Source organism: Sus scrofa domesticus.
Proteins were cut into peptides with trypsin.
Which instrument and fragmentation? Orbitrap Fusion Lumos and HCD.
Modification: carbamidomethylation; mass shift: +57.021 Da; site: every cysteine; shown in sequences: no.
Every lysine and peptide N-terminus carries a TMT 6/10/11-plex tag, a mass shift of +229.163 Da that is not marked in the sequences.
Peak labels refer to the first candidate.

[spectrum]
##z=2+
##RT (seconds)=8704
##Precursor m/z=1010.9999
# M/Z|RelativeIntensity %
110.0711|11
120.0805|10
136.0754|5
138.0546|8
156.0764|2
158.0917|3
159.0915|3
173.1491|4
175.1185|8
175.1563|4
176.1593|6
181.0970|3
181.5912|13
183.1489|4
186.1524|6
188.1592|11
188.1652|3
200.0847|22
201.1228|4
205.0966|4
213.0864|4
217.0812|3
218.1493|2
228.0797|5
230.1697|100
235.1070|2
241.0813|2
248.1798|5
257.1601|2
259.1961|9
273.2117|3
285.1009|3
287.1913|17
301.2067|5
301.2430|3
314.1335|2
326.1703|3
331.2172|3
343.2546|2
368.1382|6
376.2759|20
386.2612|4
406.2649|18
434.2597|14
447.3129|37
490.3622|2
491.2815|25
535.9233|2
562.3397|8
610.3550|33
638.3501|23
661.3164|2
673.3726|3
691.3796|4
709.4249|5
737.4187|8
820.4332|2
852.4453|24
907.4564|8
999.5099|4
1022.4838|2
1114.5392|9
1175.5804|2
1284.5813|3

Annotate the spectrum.
immonium F at 120.0805; internal FG at 205.0966; internal SE at 217.0812; tag ion at 230.1697; a1 at 259.1961; b1 at 287.1913; y1 at 376.2759; a2 at 406.2649; b2 at 434.2597; y2 at 447.3129; b3 at 491.2815; y3 at 562.3397; a4 at 610.3550; b4 at 638.3501; y4-H2O at 673.3726; y4 at 691.3796; a5 at 709.4249; b5 at 737.4187; b6 at 852.4453; y6 at 907.4564; b7 at 999.5099; y7 at 1022.4838; b8 at 1114.5392; y9 at 1284.5813

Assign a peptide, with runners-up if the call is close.
GFGFVDFN[Deamidated]SEEDAK
Assignment confidence: secure, 99%
Next best: none

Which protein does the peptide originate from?
Nucleolin (A0A480E602), residues 624 to 637 (shared; other genes: 6).

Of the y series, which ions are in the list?
y1, y2, y3, y4, y6, y7 and y9.